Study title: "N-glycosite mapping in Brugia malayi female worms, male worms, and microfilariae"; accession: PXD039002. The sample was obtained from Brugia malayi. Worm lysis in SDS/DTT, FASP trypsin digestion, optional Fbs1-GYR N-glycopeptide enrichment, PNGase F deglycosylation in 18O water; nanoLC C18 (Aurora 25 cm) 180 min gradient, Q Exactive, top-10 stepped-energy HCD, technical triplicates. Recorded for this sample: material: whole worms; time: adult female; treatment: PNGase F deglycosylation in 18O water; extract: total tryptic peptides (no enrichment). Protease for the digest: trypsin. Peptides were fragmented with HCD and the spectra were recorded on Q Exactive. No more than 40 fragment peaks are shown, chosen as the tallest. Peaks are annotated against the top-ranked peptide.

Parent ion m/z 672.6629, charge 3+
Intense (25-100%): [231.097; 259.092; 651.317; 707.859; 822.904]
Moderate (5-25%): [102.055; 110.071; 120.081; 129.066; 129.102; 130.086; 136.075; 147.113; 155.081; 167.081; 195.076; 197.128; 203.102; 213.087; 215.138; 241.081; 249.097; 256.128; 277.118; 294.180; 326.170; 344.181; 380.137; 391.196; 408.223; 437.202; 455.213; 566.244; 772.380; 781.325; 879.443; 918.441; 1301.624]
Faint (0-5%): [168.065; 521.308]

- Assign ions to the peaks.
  {"147.113": "y1 +K", "294.180": "y2 +F", "408.223": "y3 +N", "521.308": "y4 +I", "391.196": "y6++ +ME", "918.441": "y7 +H", "1301.624": "y11", "651.317": "y11++", "707.859": "y12++ +L", "772.380": "y13++ +E", "822.904": "y14++ +T", "879.443": "y15++ +I", "259.092": "b2 +EE", "129.102": "y1-H2O", "130.086": "y1-NH3", "241.081": "b2-H2O", "455.213": "b4-H2O", "102.055": "a1", "231.097": "a2", "344.181": "a3", "155.081": "internal PG", "197.128": "internal IT-H2O", "215.138": "internal IT", "256.128": "internal PGT", "110.071": "Imm-H", "120.081": "Imm-F"}

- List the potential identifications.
  EEITELPGTQHMEINFK
Confidence: 99%

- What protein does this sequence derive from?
  Carboxypeptidase (bma-ctsa-1.1, A0A0J9XPA0), residues 17 to 33.

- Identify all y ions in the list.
  y1, y2, y3, y4, y6, y7, y11, y12, y13, y14 and y15.